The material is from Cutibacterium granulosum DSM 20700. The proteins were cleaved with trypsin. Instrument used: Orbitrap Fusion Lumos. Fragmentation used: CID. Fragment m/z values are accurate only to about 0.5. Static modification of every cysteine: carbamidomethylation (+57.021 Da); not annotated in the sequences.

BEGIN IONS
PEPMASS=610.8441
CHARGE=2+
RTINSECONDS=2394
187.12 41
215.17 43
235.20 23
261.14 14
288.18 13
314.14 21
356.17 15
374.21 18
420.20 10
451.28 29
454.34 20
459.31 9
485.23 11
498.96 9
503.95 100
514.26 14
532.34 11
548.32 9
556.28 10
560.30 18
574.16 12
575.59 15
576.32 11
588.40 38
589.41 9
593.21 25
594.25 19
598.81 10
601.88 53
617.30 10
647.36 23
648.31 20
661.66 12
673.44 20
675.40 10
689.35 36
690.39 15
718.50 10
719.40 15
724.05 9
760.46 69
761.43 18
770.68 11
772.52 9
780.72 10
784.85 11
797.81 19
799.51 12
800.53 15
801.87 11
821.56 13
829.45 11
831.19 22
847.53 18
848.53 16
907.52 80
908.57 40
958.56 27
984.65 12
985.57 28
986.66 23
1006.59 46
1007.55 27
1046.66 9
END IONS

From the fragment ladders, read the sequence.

A precursor at m/z 610.8441 with charge 2+ means a neutral mass of 1219.674 Da.

y ladder (C-terminus first), start = water + proton (19.018):
y2 288.18: +269.16 = a gap that could be L/I + R
y3 451.28: +163.10 = Y
y4 588.40: +137.12 = H
y5 689.35: +100.95 = T
y6 760.46: +71.11 = A
y7 907.52: +147.06 = F
y8 1006.59: +99.07 = V
From the final y ion to the whole peptide (MH+): 214.09 = a gap that could be D + V, or L/I + T

Stepping through the b ions from the N-terminus, beginning from a proton (1.007):
b2 215.17: +214.16 = a gap that could be D + V, or L/I + T
b3 314.14: +98.97 = V
b5 532.34: +218.20 = a gap that could be A + F, or A + M(+15.99), or M + S
b? 1046.66: +514.32 = a stretch of undetermined residues
Delta mass, final b ion to full peptide (MH+ minus water): 156.01 = R

Across the two ladders, b 1046.66 to the complement of y 288.18: 113.15 = L/I

Putting the steps together: <214.16>VFATHYLR. This is not a full sequence. Read L as L or I.

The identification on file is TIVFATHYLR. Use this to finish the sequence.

Gap 214.16 -> TI (214.132)
Its calculated mass is 1219.671 Da, and the precursor gives 1219.674.

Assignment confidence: 99%
Fragment annotation:
y2	288.18
y3	451.28
y4	588.40
y5	689.35
y6	760.46
y7	907.52
y7^2	454.34
y8	1006.59
y8^2	503.95
b2	215.17
b3	314.14
b5	532.34
b9	1046.66
b5-H2O	514.26
a2	187.12
p-H2O^2	601.88
y4 isotope	589.41
y5 isotope	690.39
y6 isotope	761.43
y7 isotope	908.57
y8 isotope	1007.55